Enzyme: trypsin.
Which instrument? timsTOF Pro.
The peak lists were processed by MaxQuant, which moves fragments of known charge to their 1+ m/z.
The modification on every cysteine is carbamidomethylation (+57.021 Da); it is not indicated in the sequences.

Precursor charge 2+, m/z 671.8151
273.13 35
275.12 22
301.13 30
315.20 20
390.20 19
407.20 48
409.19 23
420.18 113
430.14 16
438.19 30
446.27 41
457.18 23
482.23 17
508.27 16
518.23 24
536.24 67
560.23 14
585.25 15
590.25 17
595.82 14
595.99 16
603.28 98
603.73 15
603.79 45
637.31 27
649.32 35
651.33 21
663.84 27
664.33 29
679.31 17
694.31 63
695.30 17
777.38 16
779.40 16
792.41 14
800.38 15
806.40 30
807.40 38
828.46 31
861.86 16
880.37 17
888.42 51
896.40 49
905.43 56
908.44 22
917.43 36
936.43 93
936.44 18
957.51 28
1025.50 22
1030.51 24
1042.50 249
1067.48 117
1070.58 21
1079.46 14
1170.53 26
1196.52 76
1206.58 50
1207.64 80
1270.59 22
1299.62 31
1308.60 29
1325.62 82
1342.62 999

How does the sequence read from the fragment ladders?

Precursor: m/z 671.8151; charge: 2+; neutral mass: 1341.616 Da.

y series, C-terminal end first, starting from the mass of water plus a proton (19.018):
y? 407.20: +388.18 = a gap of unknown composition
y? 536.24: +129.04 = E
y? 649.32: +113.08 = L/I
y? 777.38: +128.06 = Q
y? 905.43: +128.05 = Q
y? 1042.50: +137.07 = H
Gap from the last y ion to MH+: 300.12 = a gap that may be H + Y, or N + W (this step gives no order)

In the b series, reading runs from the N-terminus and begins at a proton (1.007):
b2 301.13: +300.12 = a gap that may be H + Y, or N + W (this step gives no order)
b3 438.19: +137.06 = H
b5 694.31: +256.12 = a gap consistent with Q + Q
b6 807.40: +113.09 = L/I
b7 936.44: +129.04 = E
b8 1067.48: +131.04 = M
b9 1196.52: +129.04 = E
What remains between the final b ion and the whole peptide (MH+, less water)? 128.09 = K

These singly charged ions give only part of the sequence: [300.12]HQQLEMEK. L is written for L/I.

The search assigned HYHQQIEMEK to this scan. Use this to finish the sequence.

300.12 Da is HY, whose residues add up to 300.122.
The whole peptide comes to 1341.614 Da, against 1341.616 measured.

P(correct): 99%
Peaks accounted for:
1342.62 precursor
1042.50 y8
1067.48 b8
420.18 b3-H2O
603.28 y9²⁺
1196.52 b9
536.24 y4
694.31 b5
905.43 y7
888.42 y7-NH3
407.20 y3
807.40 b6
649.32 y5
273.13 a2
438.19 b3
301.13 b2
518.23 y4-H2O
908.44 a7
936.44 b7
590.25 b9-NH3²⁺
779.40 a6
777.38 y6